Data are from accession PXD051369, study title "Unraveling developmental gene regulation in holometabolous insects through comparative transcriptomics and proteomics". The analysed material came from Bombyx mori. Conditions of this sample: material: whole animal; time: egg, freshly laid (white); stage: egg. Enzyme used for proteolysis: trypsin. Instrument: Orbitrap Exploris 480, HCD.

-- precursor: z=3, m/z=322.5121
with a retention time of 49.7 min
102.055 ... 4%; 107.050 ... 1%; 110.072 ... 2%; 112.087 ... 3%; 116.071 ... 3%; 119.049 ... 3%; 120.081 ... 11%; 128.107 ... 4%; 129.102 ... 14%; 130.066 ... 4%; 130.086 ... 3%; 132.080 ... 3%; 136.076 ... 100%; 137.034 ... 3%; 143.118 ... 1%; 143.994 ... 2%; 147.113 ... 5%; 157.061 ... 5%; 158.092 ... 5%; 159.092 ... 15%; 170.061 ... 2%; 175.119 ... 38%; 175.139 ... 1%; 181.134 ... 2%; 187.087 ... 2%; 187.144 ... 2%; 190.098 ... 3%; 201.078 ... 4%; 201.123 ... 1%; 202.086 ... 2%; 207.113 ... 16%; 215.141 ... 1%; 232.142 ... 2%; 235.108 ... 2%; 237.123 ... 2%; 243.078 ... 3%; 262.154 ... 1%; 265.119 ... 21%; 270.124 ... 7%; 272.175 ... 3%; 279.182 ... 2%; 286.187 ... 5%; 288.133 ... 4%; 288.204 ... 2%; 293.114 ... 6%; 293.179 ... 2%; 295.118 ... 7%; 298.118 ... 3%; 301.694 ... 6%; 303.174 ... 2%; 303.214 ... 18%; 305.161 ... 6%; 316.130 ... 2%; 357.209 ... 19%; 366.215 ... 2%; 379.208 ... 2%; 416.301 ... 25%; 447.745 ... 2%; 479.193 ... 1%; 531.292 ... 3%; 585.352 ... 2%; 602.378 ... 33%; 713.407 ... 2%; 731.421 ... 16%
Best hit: AYEWIKR - 0.99
Modified residues: none | Explained intensity: 73% | Order not shown by the fragments: none
Annotation: 175.119 (y1), 303.214 (y2), 416.301 (y3), 602.378 (y4), 301.694 (y4++), 731.421 (y5), 366.215 (y5++), 447.745 (y6++), 235.108 (b2), 158.092 (y1-NH3), 286.187 (y2-NH3), 585.352 (y4-NH3), 293.179 (y4-NH3++), 713.407 (y5-H2O), 357.209 (y5-H2O++), 207.113 (a2), 265.119 (YE-CO internal), 288.133 (EW-CO internal), 293.114 (YE internal), 298.118 (EW-H2O internal), 316.130 (EW internal), 479.193 (YEW internal), 102.055 (E immonium), 112.087 (R-NH3 immonium), 136.076 (Y immonium), 159.092 (W immonium)